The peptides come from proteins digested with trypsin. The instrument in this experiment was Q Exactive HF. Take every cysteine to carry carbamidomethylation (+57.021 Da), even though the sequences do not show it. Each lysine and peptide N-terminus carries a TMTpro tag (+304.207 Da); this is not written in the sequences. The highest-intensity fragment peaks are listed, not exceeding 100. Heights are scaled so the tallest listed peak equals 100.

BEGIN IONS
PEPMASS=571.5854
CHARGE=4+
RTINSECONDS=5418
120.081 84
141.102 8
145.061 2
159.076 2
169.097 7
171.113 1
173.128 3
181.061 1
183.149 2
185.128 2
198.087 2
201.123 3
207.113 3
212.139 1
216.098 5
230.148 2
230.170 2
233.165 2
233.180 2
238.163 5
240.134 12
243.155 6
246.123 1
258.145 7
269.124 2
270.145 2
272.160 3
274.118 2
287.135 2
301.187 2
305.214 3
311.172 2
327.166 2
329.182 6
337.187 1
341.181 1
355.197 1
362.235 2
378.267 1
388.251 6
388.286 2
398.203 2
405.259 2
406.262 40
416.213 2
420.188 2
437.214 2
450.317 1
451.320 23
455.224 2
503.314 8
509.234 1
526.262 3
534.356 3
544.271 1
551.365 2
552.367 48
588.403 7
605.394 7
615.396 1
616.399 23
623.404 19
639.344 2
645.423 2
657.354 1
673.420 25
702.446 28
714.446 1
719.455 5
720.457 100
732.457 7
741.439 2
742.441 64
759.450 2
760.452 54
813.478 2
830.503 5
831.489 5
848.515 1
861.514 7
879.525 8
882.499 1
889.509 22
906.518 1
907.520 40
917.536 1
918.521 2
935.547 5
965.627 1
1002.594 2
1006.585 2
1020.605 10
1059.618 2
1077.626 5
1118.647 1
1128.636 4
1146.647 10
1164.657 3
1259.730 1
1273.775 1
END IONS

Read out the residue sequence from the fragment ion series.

Precursor at m/z 571.5854 and 4+, hence neutral mass 2282.312 Da.

From a start of water plus a proton (19.018), the y ions read from the C-terminal end:
y1 451.320: +432.302 = K(+304.21)
y2 552.367: +101.047 = T
y3 623.404: +71.037 = A
y4 720.457: +97.053 = P
y5 848.515: +128.058 = Q
y6 935.547: +87.032 = S
y7 1006.585: +71.038 = A
From the final y ion to the full peptide (MH+): 1276.73 = a stretch that the mass alone does not identify

b fragments, read from the N-terminus, starting with one proton (1.007):
b1 406.262: +405.255 = T with the terminal +304.21
b2 503.314: +97.052 = P
b3 616.399: +113.085 = L/I
b4 673.420: +57.021 = G
b5 760.452: +87.032 = S
b6 907.520: +147.068 = F
b7 1020.605: +113.085 = L/I
b8 1077.626: +57.021 = G
b9 1164.657: +87.031 = S

Between the cleavages of b 1164.657 and y 1006.585, by the precursor mass: 113.09 = L/I

Sequence matched: TPIGSFLGSLASQPATK (theoretical mass 2282.313 Da). The mass differences alone cannot distinguish L from I.

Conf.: 99%
Peak annotations:
120.081: Imm-F
141.102: internal-PA-CO
145.061: internal-GS
159.076: internal-AS
169.097: internal-PA
171.113: internal-IG
173.128: internal-SL-CO
185.128: internal-LA
198.087: internal-SQ-H2O
201.123: internal-SL
216.098: internal-SQ
240.134: internal-IGS-H2O
258.145: internal-IGS
269.124: internal-ASQ-H2O
270.145: internal-PAT
272.160: internal-SLA
287.135: internal-ASQ
305.214: tag ion
329.182: internal-GSLA
355.197: internal-PIGS
378.267: a1
398.203: internal-QPAT
406.262: b1
451.320: y1
503.314: b2
534.356: y2-H2O
552.367: y2
588.403: a3
605.394: y3-H2O
616.399: b3
623.404: y3
645.423: a4
673.420: b4
702.446: y4-H2O
720.457: y4
732.457: a5
742.441: b5-H2O
760.452: b5
830.503: y5-H2O
831.489: y5-NH3
848.515: y5
879.525: a6
882.499: y15-NH3^2+
889.509: b6-H2O
907.520: b6
917.536: y6-H2O
918.521: y6-NH3
935.547: y6
1002.594: b7-H2O
1006.585: y7
1020.605: b7
1059.618: b8-H2O
1077.626: b8
1146.647: b9-H2O
1164.657: b9
1259.730: b10-H2O